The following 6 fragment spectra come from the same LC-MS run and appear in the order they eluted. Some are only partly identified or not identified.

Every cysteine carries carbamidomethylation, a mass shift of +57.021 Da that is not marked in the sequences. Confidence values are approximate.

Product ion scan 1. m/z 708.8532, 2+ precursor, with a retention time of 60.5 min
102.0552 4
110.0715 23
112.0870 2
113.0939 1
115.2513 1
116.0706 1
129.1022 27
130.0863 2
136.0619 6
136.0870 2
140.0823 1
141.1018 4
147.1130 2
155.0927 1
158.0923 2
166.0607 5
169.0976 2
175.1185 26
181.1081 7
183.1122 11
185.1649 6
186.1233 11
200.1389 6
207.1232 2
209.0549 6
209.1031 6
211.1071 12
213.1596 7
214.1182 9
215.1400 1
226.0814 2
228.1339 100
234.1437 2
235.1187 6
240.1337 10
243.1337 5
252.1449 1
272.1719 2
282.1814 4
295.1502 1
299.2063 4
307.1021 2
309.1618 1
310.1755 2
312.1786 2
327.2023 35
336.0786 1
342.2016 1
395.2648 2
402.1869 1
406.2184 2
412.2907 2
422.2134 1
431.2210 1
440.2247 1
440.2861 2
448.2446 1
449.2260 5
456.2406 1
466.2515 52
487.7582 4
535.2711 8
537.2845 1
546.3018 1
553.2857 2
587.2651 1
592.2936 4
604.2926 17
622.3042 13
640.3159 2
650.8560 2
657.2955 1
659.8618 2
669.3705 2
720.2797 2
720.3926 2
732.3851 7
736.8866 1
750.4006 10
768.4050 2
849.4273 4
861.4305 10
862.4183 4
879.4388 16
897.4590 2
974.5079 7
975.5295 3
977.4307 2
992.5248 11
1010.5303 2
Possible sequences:
1) LNVLEKSS(ph)PGHR (85%)
2) LNVLEKS(ph)SPGHR (10%)
The site of the modification is ambiguous.
Precursor error: -0.3 ppm
Bond coverage: 7 of 11
Stretches of unproven order: L1-N2, E5-K6, S7-S8, P9-G10
Assignments for the first candidate: 175.1185 y(1), 312.1786 y(2), 466.2515 y(4), 720.2797 y(6), 228.1339 b(2), 327.2023 b(3), 440.2861 b(4), 158.0923 y(1)-NH3, 295.1502 y(2)-NH3, 449.2260 y(4)-NH3, 535.2711 y(5)-H3PO4, 622.3042 y(6)-H3PO4, 750.4006 y(7)-H3PO4, 879.4388 y(8)-H3PO4, 440.2247 y(8)-H3PO4²⁺, 992.5248 y(9)-H3PO4, 546.3018 y(10)-H3PO4²⁺, 211.1071 b(2)-NH3, 310.1755 b(3)-NH3, 200.1389 a(2), 299.2063 a(3), 412.2907 a(4), 659.8618 prec-H3PO4²⁺, 185.1649 VL-CO internal, 186.1233 NV-CO internal, 213.1596 VL internal, 214.1182 NV internal, 215.1400 LE-CO internal, 243.1337 LE internal, 342.2016 VLE internal, 102.0552 imm(E), 110.0715 imm(H), 112.0870 imm(R-NH3)

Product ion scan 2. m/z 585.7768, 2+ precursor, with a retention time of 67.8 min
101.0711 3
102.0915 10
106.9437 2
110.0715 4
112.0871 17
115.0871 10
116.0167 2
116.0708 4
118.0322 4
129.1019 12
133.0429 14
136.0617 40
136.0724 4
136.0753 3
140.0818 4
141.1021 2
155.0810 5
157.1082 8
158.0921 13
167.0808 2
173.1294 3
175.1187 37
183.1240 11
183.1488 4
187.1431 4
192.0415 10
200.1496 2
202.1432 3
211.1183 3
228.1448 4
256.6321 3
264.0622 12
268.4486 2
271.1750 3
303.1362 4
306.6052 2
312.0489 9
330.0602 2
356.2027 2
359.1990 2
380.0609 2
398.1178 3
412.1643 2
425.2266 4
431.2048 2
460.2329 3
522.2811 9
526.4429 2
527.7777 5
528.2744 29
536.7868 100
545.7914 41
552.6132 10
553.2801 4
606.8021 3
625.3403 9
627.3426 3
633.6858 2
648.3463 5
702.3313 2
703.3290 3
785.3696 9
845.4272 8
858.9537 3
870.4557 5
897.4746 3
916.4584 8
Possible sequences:
1) RAQS(ph)SLCLR (95%)
Precursor error: +1.2 ppm
Bond coverage: 4 of 8
Stretches of unproven order: R1-A2, S5-L8
Assignments: 175.1187 y(1), 648.3463 y(5), 228.1448 b(2), 356.2027 b(3), 157.1082 y(1)-H2O, 158.0921 y(1)-NH3, 271.1750 y(2)-NH3, 431.2048 y(3)-NH3, 845.4272 y(7)-H3PO4, 916.4584 y(8)-H3PO4, 211.1183 b(2)-NH3, 425.2266 b(4)-H3PO4, 256.6321 b(5)-H3PO4²⁺, 625.3403 b(6)-H3PO4, 785.3696 b(7)-H3PO4, 200.1496 a(2), 536.7868 prec-H3PO4²⁺, 101.0711 imm(Q), 112.0871 imm(R-NH3), 133.0429 imm(C(cam))

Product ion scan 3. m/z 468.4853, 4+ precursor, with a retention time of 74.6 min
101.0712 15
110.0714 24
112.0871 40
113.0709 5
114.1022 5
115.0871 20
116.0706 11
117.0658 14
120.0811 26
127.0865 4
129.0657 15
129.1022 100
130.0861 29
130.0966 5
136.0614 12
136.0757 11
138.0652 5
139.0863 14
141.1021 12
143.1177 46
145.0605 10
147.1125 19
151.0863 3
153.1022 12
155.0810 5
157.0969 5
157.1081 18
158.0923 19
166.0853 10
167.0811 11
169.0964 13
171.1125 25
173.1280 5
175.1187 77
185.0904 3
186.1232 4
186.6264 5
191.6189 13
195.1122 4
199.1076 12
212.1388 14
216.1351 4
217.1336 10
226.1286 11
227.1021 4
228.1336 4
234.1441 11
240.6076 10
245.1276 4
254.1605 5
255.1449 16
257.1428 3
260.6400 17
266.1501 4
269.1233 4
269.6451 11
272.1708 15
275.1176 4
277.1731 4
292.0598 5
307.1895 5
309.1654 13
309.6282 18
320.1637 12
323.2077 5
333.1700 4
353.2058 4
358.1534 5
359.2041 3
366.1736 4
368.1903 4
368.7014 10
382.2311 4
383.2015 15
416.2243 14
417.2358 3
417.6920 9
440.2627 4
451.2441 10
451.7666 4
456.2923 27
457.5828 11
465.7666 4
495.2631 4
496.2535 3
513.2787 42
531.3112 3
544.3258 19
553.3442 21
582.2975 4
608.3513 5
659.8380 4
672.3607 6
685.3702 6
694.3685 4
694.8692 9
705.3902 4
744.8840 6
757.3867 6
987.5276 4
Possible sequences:
1) AGLGSPERPPKTS(ph)PGSPR (55%)
2) AGLGS(ph)PERPPKTSPGSPR (25%)
3) AGLGSPERPPKT(ph)SPGSPR (10%)
The site of the modification is ambiguous.
Assignments for the first candidate: 175.1187 y(1), 272.1708 y(2), 359.2041 y(3), 416.2243 y(4), 513.2787 y(5), 257.1428 y(5)²⁺, 129.0657 b(2), 157.1081 y(1)-H2O, 158.0923 y(1)-NH3, 254.1605 y(2)-H2O, 255.1449 y(2)-NH3, 495.2631 y(5)-H2O, 496.2535 y(5)-NH3, 582.2975 y(6)-H3PO4, 694.3685 y(13)-H3PO4²⁺, 368.1903 b(5)-H2O, 101.0712 a(2), 228.1336 GLG internal, 323.2077 PPK internal, 383.2015 PER internal, 112.0871 imm(R-NH3)

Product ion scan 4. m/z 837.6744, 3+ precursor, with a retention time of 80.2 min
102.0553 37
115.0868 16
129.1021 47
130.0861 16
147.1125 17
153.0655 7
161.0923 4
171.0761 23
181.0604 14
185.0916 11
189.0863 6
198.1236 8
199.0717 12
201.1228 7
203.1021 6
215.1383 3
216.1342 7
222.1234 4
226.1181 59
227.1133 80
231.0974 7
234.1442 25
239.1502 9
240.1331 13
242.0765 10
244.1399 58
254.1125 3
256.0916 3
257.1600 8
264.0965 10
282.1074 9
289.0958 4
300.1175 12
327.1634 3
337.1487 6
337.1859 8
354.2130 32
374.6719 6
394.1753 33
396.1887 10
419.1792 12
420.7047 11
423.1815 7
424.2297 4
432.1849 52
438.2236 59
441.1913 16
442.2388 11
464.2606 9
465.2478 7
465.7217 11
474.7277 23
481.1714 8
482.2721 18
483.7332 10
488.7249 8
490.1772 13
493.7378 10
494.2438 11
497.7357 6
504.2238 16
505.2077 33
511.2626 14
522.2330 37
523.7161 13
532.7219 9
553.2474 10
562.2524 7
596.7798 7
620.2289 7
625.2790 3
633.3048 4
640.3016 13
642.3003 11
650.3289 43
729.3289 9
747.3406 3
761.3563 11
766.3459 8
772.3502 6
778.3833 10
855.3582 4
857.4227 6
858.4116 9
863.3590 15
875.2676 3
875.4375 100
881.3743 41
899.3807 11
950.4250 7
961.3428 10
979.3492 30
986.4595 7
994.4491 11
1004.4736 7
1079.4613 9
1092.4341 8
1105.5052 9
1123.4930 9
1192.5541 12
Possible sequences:
1) SRPTS(ph)EGS(ph)DIESTEPQKQCSK (98%)
Precursor error: -0.8 ppm
Bond coverage: 11 of 20
Stretches of unproven order: S1-R2, P3-T4, S5-E11, S12-T13
Assignments: 147.1125 y(1), 234.1442 y(2), 394.1753 y(3), 522.2330 y(4), 650.3289 y(5), 778.3833 y(6), 875.4375 y(7), 438.2236 y(7)²⁺, 1004.4736 y(8), 1192.5541 y(10), 596.7798 y(10)²⁺, 244.1399 b(2), 442.2388 b(4), 129.1021 y(1)-H2O, 130.0861 y(1)-NH3, 216.1342 y(2)-H2O, 504.2238 y(4)-H2O, 505.2077 y(4)-NH3, 633.3048 y(5)-NH3, 761.3563 y(6)-NH3, 857.4227 y(7)-H2O, 858.4116 y(7)-NH3, 986.4595 y(8)-H2O, 493.7378 y(8)-H2O²⁺, 766.3459 y(13)-H2O²⁺, 227.1133 b(2)-NH3, 424.2297 b(4)-H2O, 511.2626 b(5)-H3PO4, 640.3016 b(6)-H3PO4, 979.3492 b(9)-H3PO4, 490.1772 b(9)-H3PO4²⁺, 1092.4341 b(10)-H3PO4, 161.0923 ST-CO internal, 171.0761 ST-H2O internal, 189.0863 ST internal, 198.1236 PQ-CO internal, 203.1021 TE-CO internal, 226.1181 PQ internal, 231.0974 TE internal, 257.1600 QK internal, 289.0958 QC internal, 354.2130 PQK internal, 482.2721 PQKQ internal, 642.3003 PQKQC internal, 729.3289 PQKQCS internal, 102.0553 imm(E), 494.2438 y(8)-H2O²⁺ M+1

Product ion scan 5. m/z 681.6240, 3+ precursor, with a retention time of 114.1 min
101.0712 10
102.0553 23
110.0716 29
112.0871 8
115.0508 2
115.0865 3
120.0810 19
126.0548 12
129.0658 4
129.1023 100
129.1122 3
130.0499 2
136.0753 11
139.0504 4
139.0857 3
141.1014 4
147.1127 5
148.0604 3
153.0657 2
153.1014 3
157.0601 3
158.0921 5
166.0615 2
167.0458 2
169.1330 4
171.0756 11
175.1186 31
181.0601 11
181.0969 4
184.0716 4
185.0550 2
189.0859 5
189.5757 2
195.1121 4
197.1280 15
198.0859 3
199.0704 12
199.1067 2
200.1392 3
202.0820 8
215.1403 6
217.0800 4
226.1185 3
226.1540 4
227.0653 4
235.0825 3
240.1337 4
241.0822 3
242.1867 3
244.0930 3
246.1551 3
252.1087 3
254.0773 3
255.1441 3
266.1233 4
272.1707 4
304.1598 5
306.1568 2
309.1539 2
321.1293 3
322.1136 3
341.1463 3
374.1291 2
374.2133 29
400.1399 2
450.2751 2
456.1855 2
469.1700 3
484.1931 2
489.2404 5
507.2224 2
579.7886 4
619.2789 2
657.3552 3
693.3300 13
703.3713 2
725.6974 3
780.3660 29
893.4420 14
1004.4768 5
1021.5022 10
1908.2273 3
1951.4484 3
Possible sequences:
1) ESSNS(ph)VSNHQLSGFDQAR (50%)
2) ESS(ph)NSVSNHQLSGFDQAR (20%)
3) ESSNSVS(ph)NHQLSGFDQAR (20%)
4) ES(ph)SNSVSNHQLSGFDQAR (5%)
The site of the modification is ambiguous.
Assignments for the first candidate: 175.1186 y(1), 246.1551 y(2), 374.2133 y(3), 489.2404 y(4), 693.3300 y(6), 780.3660 y(7), 893.4420 y(8), 1021.5022 y(9), 579.7886 y(10)²⁺, 217.0800 b(2), 158.0921 y(1)-NH3, 619.2789 y(5)-NH3, 1004.4768 y(9)-NH3, 199.0704 b(2)-H2O, 102.0553 a(1), 189.0859 a(2), 184.0716 SN-H2O internal, 202.0820 SN internal, 244.0930 DQ internal, 252.1087 NH internal, 266.1233 HQ internal, 101.0712 imm(Q), 110.0716 imm(H), 112.0871 imm(R-NH3), 120.0810 imm(F), 129.1122 imm(R)

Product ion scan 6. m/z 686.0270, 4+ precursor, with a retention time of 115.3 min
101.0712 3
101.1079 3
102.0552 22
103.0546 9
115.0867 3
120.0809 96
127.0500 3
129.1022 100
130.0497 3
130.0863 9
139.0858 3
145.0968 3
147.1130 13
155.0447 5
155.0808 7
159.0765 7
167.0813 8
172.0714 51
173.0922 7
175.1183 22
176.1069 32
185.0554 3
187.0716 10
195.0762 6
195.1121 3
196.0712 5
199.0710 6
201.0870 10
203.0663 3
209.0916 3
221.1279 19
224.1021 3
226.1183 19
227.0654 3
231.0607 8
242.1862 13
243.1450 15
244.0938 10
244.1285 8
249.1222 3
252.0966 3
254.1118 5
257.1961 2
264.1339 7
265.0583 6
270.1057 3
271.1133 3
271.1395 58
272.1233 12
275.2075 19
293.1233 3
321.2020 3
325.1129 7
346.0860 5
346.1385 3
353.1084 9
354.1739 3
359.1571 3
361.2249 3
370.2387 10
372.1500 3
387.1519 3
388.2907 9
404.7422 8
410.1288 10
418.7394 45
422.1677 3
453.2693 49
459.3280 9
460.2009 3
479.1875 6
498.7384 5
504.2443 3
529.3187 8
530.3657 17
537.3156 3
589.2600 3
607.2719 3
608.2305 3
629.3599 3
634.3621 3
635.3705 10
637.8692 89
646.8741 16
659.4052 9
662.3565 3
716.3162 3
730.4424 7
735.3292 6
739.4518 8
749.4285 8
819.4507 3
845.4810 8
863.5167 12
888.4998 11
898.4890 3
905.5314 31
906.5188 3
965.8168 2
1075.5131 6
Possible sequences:
1) FTDKDQQPS(ph)GS(ph)EGEDDDAEAALKK (99%)
Precursor error: -0.0 ppm
Bond coverage: 12 of 23
Stretches of unproven order: F1-T2, D3-D5, Q7-E14
Assignments: 147.1130 y(1), 275.2075 y(2), 388.2907 y(3), 459.3280 y(4), 530.3657 y(5), 659.4052 y(6), 730.4424 y(7), 845.4810 y(8), 1075.5131 y(10), 249.1222 b(2), 607.2719 b(5), 735.3292 b(6), 129.1022 y(1)-H2O, 130.0863 y(1)-NH3, 257.1961 y(2)-H2O, 321.2020 y(6)-H2O²⁺, 346.1385 b(3)-H2O, 589.2600 b(5)-H2O, 221.1279 a(2), 254.1118 AEA-H2O internal, 272.1233 AEA internal, 346.0860 DDD internal, 354.1739 QQP internal, 359.1571 DKD internal, 372.1500 DQQ internal, 387.1519 DAEA internal, 460.2009 TDKD internal, 101.0712 imm(Q), 101.1079 imm(K), 102.0552 imm(E), 120.0809 imm(F)

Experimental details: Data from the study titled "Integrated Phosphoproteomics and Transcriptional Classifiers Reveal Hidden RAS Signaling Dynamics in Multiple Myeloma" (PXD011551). organism=Homo sapiens. The proteins were cleaved with trypsin. Mass spectrometer: Q Exactive Plus. Fragmentation method: HCD.